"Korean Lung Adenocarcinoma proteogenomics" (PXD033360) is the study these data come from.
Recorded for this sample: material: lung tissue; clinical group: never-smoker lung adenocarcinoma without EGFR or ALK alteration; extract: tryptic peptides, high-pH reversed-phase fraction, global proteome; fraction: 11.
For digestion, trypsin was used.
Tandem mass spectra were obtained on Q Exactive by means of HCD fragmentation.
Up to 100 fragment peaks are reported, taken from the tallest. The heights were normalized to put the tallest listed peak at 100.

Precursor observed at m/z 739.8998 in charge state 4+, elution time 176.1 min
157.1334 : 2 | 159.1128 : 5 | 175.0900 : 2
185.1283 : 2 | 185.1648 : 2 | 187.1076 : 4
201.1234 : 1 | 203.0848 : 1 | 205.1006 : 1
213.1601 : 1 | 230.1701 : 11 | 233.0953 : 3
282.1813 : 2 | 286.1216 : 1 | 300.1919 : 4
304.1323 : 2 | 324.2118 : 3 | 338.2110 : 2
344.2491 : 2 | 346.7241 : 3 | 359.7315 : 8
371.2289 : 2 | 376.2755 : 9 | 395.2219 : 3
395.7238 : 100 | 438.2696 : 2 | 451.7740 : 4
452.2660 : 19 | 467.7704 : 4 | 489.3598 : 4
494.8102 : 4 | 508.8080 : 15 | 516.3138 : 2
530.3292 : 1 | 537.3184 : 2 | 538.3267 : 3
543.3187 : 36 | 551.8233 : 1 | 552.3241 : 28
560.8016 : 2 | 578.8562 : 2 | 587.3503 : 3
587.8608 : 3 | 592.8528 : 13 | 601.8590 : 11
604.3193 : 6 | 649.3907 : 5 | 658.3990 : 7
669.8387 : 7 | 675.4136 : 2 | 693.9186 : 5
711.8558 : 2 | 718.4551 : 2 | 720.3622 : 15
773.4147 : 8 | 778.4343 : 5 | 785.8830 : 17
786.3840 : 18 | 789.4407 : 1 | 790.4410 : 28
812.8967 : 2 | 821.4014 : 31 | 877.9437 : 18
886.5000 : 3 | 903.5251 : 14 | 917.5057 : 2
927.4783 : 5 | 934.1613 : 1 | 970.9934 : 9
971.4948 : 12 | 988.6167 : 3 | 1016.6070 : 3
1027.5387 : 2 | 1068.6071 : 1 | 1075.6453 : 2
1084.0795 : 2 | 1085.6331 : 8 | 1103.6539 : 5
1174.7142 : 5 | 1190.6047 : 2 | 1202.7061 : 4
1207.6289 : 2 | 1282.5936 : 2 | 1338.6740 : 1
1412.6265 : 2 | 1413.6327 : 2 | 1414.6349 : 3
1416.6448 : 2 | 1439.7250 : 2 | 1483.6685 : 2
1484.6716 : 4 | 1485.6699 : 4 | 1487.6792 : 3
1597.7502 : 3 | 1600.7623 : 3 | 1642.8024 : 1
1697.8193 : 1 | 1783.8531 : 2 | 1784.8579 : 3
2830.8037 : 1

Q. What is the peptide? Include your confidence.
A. {"[TMT6plex]-RFAADIISVLAMTMSGEREC[Carbamidomethyl]LK[TMT6plex]": "confident"}

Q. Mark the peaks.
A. 395.7238 b5++ | 543.3187 b8-H2O++ | 821.4014 y12++ | 552.3241 b8++ | 790.4410 b5+ | 452.2660 b6++ | 877.9437 y13++ | 786.3840 y11++ 13C | 785.8830 y11++ | 508.8080 b7++ | 720.3622 y10++ | 903.5251 b6+ | 592.8528 b9-H2O++ | 971.4948 y15++ 13C | 230.1701 tag ion | 601.8590 b9++ | 970.9934 y15++ | 376.2755 y1+ | 1085.6331 b8-H2O+ | 773.4147 b5-NH3+ | 658.3990 b10++ | 669.8387 y9++ | 604.3193 y8++ | 693.9186 b11++ | 778.4343 y4+ | 649.3907 y3+ | 927.4783 y14++ | 159.1128 SV-CO internal | 1174.7142 a9+ | 467.7704 y5++ | 1202.7061 b9+ | 489.3598 y2+ | 187.1076 SV internal | 300.1919 ISV internal | 1016.6070 b7+ | 587.3503 b3-NH3+ | 886.5000 b6-NH3+ | 233.0953 MT internal | 988.6167 a7+ | 560.8016 y7++ | 185.1283 LA internal | 1190.6047 y8-NH3+ | 157.1334 LA-CO internal | 1439.7250 y10+ | 1027.5387 y16++ | 304.1323 AMT internal | 516.3138 b2-NH3+ | 1207.6289 y8+ | 371.2289 SVLA internal | 917.5057 y5-NH3+ | 675.4136 b4+ | 282.1813 ISV-H2O internal | 338.2110 b4++ | 185.1648 VL-CO internal | 1084.0795 y17++ | 175.0900 AM-CO internal | 711.8558 y10-NH3++ | 213.1601 VL internal | 201.1234 IS internal | 203.0848 AM internal | 205.1006 MT-CO internal | 1338.6740 y9+ | 286.1216 AMT-H2O internal

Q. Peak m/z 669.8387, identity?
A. m/z 669.8387 is due to y9++, that is, the last 9 residues (MSGERECLK), charge 2+.

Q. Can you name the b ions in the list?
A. b4, b5, b6, b7, b8, b9, b10 and b11.

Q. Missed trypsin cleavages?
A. The count is 2, after R1 and R18.